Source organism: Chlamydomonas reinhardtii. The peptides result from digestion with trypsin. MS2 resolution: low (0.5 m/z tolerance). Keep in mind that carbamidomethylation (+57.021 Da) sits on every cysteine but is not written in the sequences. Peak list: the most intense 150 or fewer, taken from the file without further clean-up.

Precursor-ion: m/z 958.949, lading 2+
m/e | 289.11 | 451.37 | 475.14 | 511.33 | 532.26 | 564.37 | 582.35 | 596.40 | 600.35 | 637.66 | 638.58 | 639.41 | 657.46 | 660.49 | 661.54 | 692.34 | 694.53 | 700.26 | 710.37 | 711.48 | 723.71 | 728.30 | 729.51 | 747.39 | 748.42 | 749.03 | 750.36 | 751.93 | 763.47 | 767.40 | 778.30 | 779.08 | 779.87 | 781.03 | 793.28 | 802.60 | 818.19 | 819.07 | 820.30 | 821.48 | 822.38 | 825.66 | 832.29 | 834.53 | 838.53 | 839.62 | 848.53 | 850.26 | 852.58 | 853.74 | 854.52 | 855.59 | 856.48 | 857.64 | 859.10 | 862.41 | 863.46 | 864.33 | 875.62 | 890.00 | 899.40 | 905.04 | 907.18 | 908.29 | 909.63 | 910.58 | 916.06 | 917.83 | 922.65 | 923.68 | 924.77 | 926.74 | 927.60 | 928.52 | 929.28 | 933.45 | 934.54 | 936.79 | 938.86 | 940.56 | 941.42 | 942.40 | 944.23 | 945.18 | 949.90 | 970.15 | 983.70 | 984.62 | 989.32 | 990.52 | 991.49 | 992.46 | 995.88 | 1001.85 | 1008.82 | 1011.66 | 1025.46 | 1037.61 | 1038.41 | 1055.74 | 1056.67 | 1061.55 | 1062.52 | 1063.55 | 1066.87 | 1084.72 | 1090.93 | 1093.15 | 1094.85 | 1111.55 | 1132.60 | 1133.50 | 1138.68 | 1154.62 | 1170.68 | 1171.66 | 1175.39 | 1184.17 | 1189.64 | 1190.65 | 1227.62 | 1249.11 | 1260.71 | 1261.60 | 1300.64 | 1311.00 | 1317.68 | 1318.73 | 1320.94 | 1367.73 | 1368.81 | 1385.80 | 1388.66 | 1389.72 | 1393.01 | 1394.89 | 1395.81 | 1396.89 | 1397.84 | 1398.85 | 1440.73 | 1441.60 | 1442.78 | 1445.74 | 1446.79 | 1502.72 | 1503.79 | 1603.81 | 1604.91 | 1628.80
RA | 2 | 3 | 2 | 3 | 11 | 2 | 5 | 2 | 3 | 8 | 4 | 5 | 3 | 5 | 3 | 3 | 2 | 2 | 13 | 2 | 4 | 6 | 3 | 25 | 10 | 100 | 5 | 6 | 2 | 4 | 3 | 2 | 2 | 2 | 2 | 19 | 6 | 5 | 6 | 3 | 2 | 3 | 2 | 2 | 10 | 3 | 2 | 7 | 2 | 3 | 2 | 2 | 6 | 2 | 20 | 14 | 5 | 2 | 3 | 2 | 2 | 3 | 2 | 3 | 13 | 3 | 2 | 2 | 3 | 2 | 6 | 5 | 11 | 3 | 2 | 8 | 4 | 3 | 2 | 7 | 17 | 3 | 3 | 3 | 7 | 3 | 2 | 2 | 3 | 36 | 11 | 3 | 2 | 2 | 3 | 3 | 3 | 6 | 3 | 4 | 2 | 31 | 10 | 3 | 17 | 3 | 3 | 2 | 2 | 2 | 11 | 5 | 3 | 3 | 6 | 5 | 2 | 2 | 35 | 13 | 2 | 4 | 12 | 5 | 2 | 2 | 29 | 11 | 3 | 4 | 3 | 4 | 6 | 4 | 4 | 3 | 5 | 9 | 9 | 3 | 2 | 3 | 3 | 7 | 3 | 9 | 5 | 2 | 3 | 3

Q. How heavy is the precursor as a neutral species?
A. Evaluating 2 × (m/z − 1.00728) gives 1915.883 Da.

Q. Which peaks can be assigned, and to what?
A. 511.33 (b(6)-18), 532.26 (y(6)), 582.35 (b(7)-18), 600.35 (b(7)), 639.41 (b(8)-18), 657.46 (b(8)), 660.49 (y(7)), 661.54 (y(7) 13C), 710.37 (b(9)-18), 711.48 (b(9)-18 13C), 747.39 (y(8)), 748.42 (y(8) 13C), 767.40 (b(10)-18), 802.60 (y(20)(2+)), 838.53 (b(11)-18), 839.62 (b(11)-18 13C), 856.48 (b(11)), 857.64 (b(11) 13C), 859.10 (y(21)(2+)), 862.41 (y(9)), 863.46 (y(9) 13C), 909.63 (b(12)-18), 910.58 (b(12)-18 13C), 927.60 (b(12)), 928.52 (b(12) 13C), 933.45 (y(10)), 934.54 (y(10) 13C), 984.62 (b(13)), 990.52 (y(11)), 991.49 (y(11) 13C), 1037.61 (b(14)-18), 1061.55 (y(12)), 1062.52 (y(12) 13C), 1132.60 (y(13)), 1133.50 (y(13) 13C), 1170.68 (b(15)), 1189.64 (y(14)), 1190.65 (y(14) 13C), 1260.71 (y(15)), 1261.60 (y(15) 13C), 1300.64 (y(16)-17), 1317.68 (y(16)), 1318.73 (y(16) 13C), 1367.73 (b(17)-18), 1385.80 (b(17)), 1388.66 (y(17)), 1389.72 (y(17) 13C), 1442.78 (b(18)), 1445.74 (y(18)), 1446.79 (y(18) 13C), 1502.72 (y(19)), 1503.79 (y(19) 13C), 1603.81 (y(20)), 1604.91 (y(20) 13C), 1628.80 (b(20))

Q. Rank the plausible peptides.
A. SLLTGGAGAGAAGADSQGGEGGR
Confidence in the match: 99%
Alternatives: none

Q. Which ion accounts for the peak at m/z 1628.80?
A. Ion b(20) is the peak at m/z 1628.80: the first 20 residues (SLLTGGAGAGAAGADSQGGE), charge 1+.

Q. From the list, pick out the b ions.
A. b7, b8, b11, b12, b13, b15, b17, b18 and b20.

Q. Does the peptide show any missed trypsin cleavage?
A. No, none.